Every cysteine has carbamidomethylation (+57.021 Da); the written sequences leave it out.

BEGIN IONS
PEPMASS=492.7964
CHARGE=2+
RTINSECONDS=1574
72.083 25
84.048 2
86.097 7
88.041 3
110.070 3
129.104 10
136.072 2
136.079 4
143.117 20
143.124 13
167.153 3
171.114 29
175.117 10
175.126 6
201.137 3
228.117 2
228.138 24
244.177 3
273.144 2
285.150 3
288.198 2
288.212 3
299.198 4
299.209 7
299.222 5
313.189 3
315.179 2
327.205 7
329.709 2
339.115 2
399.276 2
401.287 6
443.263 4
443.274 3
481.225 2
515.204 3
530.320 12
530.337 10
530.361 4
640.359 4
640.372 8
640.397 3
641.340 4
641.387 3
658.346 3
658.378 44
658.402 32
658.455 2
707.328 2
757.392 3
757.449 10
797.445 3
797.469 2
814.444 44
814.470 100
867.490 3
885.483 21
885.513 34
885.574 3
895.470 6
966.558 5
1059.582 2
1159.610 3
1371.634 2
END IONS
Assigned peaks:
- immonium V, 72.083
- immonium L/I, 86.097
- a2, 143.117
- b2, 171.114
- y1, 175.117
- b3, 228.138
- y2, 288.198
- a4, 299.209
- b4, 327.205
- y3, 401.287
- y8^2, 443.263
- y4, 530.337
- y5-H2O, 640.372
- y5, 658.378
- y6, 757.449
- y7-NH3, 797.445
- y7, 814.470
- y8-H2O, 867.490
- y8, 885.513
Assignment: VAGVQELLR
Probability correct: 0.99
Modifications: none
Formula: C43H77N13O13
Calculated mass: 983.5764 Da
Mass error: +1.9 ppm
Share of listed intensity explained: 58%
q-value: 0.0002
Observed mass: 983.578 Da
Residues the ladder does not order: none

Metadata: Derived from Streptomyces globisporus. The sample: material: mycelium; setting: rhizosphere isolate of wild medicinal plants; medium: ISP-4 broth; time: 3 days growth; extract: intracellular proteins, tryptic digest. Protein digestion was performed with trypsin. Mass spectrometer used: TripleTOF 5600.